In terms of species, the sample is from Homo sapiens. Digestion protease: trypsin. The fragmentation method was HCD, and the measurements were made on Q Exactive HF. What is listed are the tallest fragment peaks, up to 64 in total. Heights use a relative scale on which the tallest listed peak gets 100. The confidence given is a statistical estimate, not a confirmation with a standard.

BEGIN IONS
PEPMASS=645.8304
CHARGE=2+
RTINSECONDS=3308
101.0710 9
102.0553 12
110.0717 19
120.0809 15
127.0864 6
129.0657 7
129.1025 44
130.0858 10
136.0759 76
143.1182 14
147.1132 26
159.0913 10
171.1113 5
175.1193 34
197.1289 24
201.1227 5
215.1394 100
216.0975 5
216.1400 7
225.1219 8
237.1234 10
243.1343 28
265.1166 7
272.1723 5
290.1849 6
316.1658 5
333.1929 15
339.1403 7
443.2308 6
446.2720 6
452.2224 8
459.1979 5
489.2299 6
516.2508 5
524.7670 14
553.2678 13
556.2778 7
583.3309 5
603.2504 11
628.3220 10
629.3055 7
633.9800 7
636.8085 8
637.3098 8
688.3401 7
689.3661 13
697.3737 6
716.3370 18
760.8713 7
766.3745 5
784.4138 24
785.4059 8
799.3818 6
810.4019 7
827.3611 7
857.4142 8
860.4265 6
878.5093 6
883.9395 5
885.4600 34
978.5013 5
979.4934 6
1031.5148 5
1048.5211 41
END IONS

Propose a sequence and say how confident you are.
{"EIYTSNHIWK": "99%"}

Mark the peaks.
102.0553: a1, 110.0717: imm(H), 129.1025: y1-H2O, 130.0858: y1-NH3, 136.0759: imm(Y), 147.1132: y1, 159.0913: imm(W), 215.1394: a2, 216.1400: a2 13C, 225.1219: b2-H2O, 237.1234: internal YT-CO, 243.1343: b2, 265.1166: internal YT, 316.1658: y2-NH3, 333.1929: y2, 339.1403: internal SNH, 443.2308: y7²⁺, 446.2720: y3, 452.2224: internal SNHI, 489.2299: b4-H2O, 516.2508: y8-NH3²⁺, 524.7670: y8²⁺, 583.3309: y4, 637.3098: precursor-NH3²⁺, 697.3737: y5, 784.4138: y6, 827.3611: b7-H2O, 885.4600: y7, 1031.5148: y8-NH3, 1048.5211: y8

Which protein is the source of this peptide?
Inositol 1,4,5-trisphosphate-gated calcium channel ITPR2 (ITPR2, Q14571), residues 1440 to 1449.

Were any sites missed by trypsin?
Count: 0.

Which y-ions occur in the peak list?
y1, y2, y3, y4, y5, y6, y7 and y8.